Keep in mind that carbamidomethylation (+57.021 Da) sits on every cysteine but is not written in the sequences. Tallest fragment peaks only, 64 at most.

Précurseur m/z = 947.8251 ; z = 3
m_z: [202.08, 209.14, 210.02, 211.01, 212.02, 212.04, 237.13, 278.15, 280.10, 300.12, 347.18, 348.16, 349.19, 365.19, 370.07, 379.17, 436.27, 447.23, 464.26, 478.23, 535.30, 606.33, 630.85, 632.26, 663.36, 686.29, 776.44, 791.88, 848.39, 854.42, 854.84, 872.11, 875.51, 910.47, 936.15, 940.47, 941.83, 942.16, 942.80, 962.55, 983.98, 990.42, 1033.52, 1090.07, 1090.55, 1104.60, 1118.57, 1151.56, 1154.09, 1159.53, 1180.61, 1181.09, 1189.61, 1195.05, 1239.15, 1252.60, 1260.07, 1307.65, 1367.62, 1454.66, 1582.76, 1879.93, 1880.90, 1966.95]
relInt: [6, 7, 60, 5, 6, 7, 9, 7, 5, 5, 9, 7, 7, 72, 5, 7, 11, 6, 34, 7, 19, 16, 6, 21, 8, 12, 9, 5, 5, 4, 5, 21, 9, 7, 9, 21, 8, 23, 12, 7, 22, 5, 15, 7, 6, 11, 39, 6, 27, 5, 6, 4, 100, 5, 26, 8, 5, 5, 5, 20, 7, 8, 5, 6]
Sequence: LNHVAAGLVSPSLKSDTSSKEIEEAMK
Confidence in the match: 0.99
Molecular formula: C121H205N33O43S
Precursor error: -1.9 ppm
Backbone bonds with an ion: 17 of 26
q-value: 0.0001
Neutral mass: 2840.453 Da
Stretches of unproven order: L1-N2, P11-L13, S18-E23, M26-K27
Fragment ions: y2 278.15; y3 349.19; y4 478.23; y10 1151.56; y11 1252.60; y12 1367.62; y13 1454.66; y14 1582.76; y14^2 791.88; y17 1879.93; y17^2 940.47; y18 1966.95; y18^2 983.98; y19^2 1033.52; y20^2 1090.07; y21^2 1118.57; y22^2 1154.09; y23^2 1189.61; y24^2 1239.15; y25^3 872.11; b3 365.19; b4 464.26; b5 535.30; b6 606.33; b7 663.36; b8 776.44; b9 875.51; b10 962.55; y23-H2O^2 1180.61; y23-NH3^2 1181.09; b3-H2O 347.18; b3-NH3 348.16; b4-NH3 447.23; a4 436.27; parent-H2O^3 941.83; parent-NH3^3 942.16; int HV-CO 209.14; int HV 237.13

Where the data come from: The study covers Homo sapiens and Mus musculus. Protease for the digest: trypsin. What were the spectra measured on? Q Exactive.